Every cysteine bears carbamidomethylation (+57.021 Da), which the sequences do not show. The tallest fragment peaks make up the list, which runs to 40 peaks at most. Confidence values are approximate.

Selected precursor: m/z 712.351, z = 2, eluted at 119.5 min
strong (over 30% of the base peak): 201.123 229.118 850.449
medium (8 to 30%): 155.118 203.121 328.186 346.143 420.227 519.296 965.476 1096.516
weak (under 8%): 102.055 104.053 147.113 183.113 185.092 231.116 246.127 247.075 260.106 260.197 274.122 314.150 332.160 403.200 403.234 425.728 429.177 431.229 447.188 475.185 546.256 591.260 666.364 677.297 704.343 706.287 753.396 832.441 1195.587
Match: VEVMDPSFVCLK
Confidence in the match: secure
Formula: C63H102N14O19S2; Intensity explained: 93%; Bonds covered: 10 of 11; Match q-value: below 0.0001; Species: Homo sapiens; Residues whose order the peaks leave open: V1-E2
Annotated peaks: Imm-E at 102.055, Imm-M at 104.053, y1 at 147.113, PS internal at 185.092, a2 at 201.123, VM-28 internal at 203.121, b2 at 229.118, VM internal at 231.116, CL-28 internal at 246.127, MD internal at 247.075, VC internal at 260.106, y2 at 260.197, CL internal at 274.122, PSF-18 internal at 314.150, b3 at 328.186, PSF internal at 332.160, VMD internal at 346.143, y3-17 at 403.200, y3 at 420.227, y7^2 at 425.728, PSFV internal at 431.229, DPSF internal at 447.188, EVMD internal at 475.185, y4 at 519.296, PSFVC internal at 591.260, y5 at 666.364, PSFVCL internal at 704.343, y6 at 753.396, y7-18 at 832.441, y7 at 850.449, y8 at 965.476, y9 at 1096.516, y10 at 1195.587

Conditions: The specimen is from Homo sapiens. Label-free quantitative proteomics of microvessels isolated from human brain samples to measure drug-metabolizing enzymes, transporters and other proteins for use in physiologically based pharmacokinetic models. The samples are individual donor brains. Conditions of this sample: material: brain microvessels; extract: tryptic peptides (FASP). For digestion, trypsin was used. Spectra from Q Exactive HF, fragmentation method HCD.